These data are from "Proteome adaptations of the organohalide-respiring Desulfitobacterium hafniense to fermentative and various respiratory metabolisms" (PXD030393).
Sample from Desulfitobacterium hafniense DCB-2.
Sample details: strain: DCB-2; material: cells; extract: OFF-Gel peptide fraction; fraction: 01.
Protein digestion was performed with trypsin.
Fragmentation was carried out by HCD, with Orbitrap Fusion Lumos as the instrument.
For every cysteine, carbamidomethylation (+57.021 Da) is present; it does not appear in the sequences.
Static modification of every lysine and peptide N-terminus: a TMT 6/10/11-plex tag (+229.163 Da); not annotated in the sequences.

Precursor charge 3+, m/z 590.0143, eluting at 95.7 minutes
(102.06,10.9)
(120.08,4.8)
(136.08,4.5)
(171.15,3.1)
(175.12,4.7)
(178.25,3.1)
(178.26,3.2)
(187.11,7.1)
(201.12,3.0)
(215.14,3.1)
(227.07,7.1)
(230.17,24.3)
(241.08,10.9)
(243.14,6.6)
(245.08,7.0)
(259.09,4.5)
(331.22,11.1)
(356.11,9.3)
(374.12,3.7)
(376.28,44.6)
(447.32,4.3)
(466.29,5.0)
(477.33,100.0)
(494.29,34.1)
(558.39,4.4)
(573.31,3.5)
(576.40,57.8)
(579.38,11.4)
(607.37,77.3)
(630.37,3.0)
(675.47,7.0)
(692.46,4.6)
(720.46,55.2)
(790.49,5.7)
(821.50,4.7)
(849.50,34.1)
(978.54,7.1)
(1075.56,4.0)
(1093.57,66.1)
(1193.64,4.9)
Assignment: TYLLEEDVVTK 0.99
PTMs: only the fixed ones
Precursor mass error: +7.9 ppm
Intensity explained: 94%
Bond coverage: 10 of 10
From protein: Large ribosomal subunit protein bL17 (rplQ, B8G1Z5)
Location: 64-74
Species: Desulfitobacterium hafniense
Precursor neutral mass: 1767.021 Da
Specificity: one end was not made by the enzyme
Order not shown by the fragments: none
Assignments: y2 at 477.33, b3 at 607.37, b7 at 1093.57, y3 at 576.40, b4 at 720.46, y1 at 376.28, b5 at 849.50, b2 at 494.29, whole tag at 230.17, a3 at 579.38, b1 at 331.22, internal EE-H2O at 241.08, Imm-E at 102.06, internal EED-H2O at 356.11, internal ED-H2O at 227.07, b6 at 978.54, y4 at 675.47, internal ED at 245.08, internal LE at 243.14, y5 at 790.49, a2 at 466.29, a5 at 821.50, a4 at 692.46, internal EE at 259.09, Imm-Y at 136.08, y3-H2O at 558.39, b7-H2O at 1075.56, internal EED at 374.12, internal LE-CO at 215.14, internal VT at 201.12